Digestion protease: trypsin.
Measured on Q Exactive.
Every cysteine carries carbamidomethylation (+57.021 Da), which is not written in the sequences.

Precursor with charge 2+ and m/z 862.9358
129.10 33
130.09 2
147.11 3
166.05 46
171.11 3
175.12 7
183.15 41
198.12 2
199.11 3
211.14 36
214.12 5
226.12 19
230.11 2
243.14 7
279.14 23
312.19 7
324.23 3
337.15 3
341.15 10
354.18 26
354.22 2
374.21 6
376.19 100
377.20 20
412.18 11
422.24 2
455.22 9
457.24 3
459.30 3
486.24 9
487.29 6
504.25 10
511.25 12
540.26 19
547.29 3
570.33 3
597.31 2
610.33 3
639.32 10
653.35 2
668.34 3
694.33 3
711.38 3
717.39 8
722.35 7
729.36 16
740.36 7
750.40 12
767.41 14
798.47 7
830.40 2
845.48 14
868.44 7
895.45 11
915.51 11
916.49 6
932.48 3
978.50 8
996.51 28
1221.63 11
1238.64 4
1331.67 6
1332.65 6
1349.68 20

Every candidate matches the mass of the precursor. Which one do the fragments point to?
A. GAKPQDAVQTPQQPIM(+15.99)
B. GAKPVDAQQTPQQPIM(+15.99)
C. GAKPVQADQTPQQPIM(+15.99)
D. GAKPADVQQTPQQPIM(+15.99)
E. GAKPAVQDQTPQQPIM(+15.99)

Option A: GAKPQDAVQTPQQPIM(+15.99). The b and y ions that match come to 15 for A, 13 for B, 13 for C, 13 for D and 13 for E.

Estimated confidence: 99%
Peak labels:
y3 376.19
y1 166.05
PI-CO internal 183.15
PI internal 211.14
b10 996.51
PQQ internal 354.18
y2 279.14
b13 1349.68
PQ internal 226.12
y6 729.36
b8 767.41
PQDAV internal 511.25
PQDA internal 412.18
b9 895.45
b12 1221.63
PQD internal 341.15
y4 504.25
QTPQ internal 455.22
y4-H2O 486.24
b10-H2O 978.50
y3-CH4SO 312.19
b13-H2O 1331.67
b13-NH3 1332.65
TP internal 199.11
b7 668.34
b11²⁺ 547.29
AV internal 171.11
y7 830.40
b4 354.22
b6 597.31
QT internal 230.11
PQ-CO internal 198.12